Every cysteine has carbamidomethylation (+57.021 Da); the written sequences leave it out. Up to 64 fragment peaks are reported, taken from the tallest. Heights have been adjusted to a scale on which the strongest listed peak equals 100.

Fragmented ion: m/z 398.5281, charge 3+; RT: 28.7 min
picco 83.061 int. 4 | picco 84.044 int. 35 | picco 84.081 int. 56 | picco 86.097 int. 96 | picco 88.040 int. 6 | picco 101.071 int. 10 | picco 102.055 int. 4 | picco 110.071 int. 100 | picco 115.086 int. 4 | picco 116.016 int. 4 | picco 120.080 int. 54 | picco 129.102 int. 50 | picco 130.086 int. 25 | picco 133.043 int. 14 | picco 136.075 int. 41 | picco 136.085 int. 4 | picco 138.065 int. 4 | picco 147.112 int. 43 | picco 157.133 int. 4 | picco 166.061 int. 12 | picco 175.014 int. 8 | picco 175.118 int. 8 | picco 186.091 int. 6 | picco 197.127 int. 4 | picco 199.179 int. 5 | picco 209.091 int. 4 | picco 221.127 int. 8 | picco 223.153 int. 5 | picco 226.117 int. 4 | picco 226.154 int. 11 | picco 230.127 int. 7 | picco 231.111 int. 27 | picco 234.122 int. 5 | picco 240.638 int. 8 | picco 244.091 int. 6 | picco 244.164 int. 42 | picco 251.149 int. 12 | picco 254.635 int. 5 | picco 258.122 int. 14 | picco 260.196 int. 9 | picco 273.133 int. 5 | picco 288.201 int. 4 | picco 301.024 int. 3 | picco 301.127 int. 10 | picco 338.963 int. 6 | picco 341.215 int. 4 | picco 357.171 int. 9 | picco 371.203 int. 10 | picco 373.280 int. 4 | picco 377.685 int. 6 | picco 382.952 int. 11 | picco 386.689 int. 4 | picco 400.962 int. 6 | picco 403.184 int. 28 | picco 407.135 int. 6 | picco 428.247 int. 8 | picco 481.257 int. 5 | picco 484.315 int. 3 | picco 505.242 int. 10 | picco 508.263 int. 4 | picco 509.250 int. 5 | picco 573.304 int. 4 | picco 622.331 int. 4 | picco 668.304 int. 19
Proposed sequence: QFIHYTCPK
Assignment confidence: 99%
Could also be: nothing close
Modified residues: only the fixed ones
Formula: C55H80N14O14S
Theoretical neutral mass: 1192.5699 Da
Precursor mass error: -6.2 ppm
Intensity explained: 75%
Bonds covered: 5 of 8
Protein match: Uncharacterized protein (NITMOv2_0589, A0A0K2G7W9)
Position in protein: 36-44
Taxon: Nitrospira moscoviensis
Observed mass: 1192.562 Da
Assignments: 147.112 -> y1, 244.164 -> y2, 505.242 -> y4, 668.304 -> y5, 403.184 -> y6^2, 129.102 -> y1-H2O, 130.086 -> y1-NH3, 226.154 -> y2-H2O, 258.122 -> b2-H2O, 371.203 -> b3-H2O, 508.263 -> b4-H2O, 509.250 -> b4-NH3, 254.635 -> b4-H2O^2, 386.689 -> b6-H2O^2, 101.071 -> a1, 223.153 -> int IH-CO, 251.149 -> int IH, 273.133 -> int HY-CO, 301.127 -> int HY, 84.044 -> imm. Q-NH3, 84.081 -> imm. K-NH3, 86.097 -> imm. L/I, 110.071 -> imm. H, 120.080 -> imm. F, 133.043 -> imm. C(cam), 136.075 -> imm. Y

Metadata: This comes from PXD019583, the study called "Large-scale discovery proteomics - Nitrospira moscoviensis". Organism(s): Nitrospira moscoviensis. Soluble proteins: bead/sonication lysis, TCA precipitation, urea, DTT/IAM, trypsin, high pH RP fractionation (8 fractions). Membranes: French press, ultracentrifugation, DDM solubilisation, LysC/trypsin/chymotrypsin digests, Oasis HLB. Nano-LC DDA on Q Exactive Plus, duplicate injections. The sample: run type: fraction series; strain: M-1; genome: NZ_CP011801.1; material: cells; medium: NOB mineral salts medium with nitrite; setting: membrane bioreactor, steady state; extract: soluble protein fraction, high pH reversed-phase fractionated; fraction: high pH fraction 4. Cleaved with trypsin.